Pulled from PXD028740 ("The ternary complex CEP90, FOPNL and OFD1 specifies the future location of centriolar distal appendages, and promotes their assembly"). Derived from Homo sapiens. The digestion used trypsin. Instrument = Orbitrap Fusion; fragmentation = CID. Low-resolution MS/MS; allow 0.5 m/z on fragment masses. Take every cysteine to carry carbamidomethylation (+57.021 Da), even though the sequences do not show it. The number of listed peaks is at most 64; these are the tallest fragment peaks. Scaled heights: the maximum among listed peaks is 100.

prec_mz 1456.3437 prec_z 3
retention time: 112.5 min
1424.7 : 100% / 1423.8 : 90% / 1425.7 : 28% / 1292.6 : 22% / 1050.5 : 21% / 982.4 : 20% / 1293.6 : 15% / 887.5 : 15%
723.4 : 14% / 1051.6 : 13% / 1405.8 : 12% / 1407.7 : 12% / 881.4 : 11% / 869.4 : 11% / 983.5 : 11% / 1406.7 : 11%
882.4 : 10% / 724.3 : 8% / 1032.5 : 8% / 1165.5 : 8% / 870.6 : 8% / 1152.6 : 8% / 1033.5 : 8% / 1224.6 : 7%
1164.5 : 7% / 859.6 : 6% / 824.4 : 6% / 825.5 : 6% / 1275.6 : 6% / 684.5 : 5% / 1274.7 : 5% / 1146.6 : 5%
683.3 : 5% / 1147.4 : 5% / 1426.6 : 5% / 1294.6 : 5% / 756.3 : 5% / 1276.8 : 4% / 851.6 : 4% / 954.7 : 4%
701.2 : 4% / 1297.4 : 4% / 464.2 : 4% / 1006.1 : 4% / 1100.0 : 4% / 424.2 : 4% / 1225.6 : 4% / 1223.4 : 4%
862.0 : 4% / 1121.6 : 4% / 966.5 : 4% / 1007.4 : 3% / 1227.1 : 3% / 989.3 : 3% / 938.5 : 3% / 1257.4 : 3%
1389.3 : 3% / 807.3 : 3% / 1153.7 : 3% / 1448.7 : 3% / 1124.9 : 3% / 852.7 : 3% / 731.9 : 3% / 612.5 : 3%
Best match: GNRFILCCMASLMILFMMDQSYYPYDKILESENWK [0.60] or none of these [0.40]
Ions assigned:
1424.7  y11+
1423.8  b12+ or b23++
1425.7  y11+ isotope
1292.6  b11-H2O+ or y31-H2O+++
982.4  y23+++
887.5  y7-H2O+
1405.8  b12-H2O+
1406.7  b12-H2O+ isotope
1032.5  y16++
1152.6  b9+
684.5  b6-NH3+
1153.7  b9+ isotope
612.5  b10++